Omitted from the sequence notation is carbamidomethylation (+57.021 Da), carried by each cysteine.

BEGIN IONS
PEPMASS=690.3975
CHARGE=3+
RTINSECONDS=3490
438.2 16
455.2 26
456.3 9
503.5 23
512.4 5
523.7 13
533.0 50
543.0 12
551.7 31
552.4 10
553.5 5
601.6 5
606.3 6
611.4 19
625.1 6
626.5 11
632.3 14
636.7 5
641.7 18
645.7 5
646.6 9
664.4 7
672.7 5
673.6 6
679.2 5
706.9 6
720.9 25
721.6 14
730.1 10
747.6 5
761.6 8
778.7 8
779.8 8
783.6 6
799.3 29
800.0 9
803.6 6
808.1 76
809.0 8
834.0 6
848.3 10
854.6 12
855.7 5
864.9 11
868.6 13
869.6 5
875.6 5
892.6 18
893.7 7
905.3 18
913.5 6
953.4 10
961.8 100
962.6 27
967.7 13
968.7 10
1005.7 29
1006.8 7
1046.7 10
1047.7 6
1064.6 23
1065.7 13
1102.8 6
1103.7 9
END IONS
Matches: {"VGNALPLINIPVGTVVHNIE": "99%"}
Molecular formula: C94H157N25O27; Calculated mass: 2068.1681 Da; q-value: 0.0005; From protein: Large ribosomal subunit protein uL2 (rplB, P42919); Location: 126-145; Peptide ends: one end was not made by the enzyme
Fragment assignments: 455.2 b5, 456.3 b5 iso1, 503.5 b10^2, 512.4 y4, 533.0 y10^2, 543.0 b11-H2O^2, 551.7 b11^2, 552.4 b6, 601.6 b12^2, 611.4 y5, 646.6 y12^2, 730.1 b15^2, 761.6 b8-NH3, 779.8 b16^2, 808.1 y15^2, 848.3 b17^2, 864.9 y16^2, 868.6 y8, 869.6 y8 iso1, 875.6 b9-NH3, 892.6 b9, 893.7 b9 iso1, 905.3 b18^2, 961.8 b19^2, 967.7 y9, 968.7 y9 iso1, 1005.7 b10, 1006.8 b10 iso1, 1064.6 y10, 1065.7 y10 iso1, 1102.8 b11

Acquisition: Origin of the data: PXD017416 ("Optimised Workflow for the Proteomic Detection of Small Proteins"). The sample was prepared from Bacillus subtilis subsp. subtilis str. 168. Experimental condition: strain: 168 trp+; material: cells (intracellular proteins); extract: Lys-C digest; method: LTQ Orbitrap Elite, CID. Fragmentation used: CID. Fragments were measured at unit resolution, so match them within 0.5 m/z.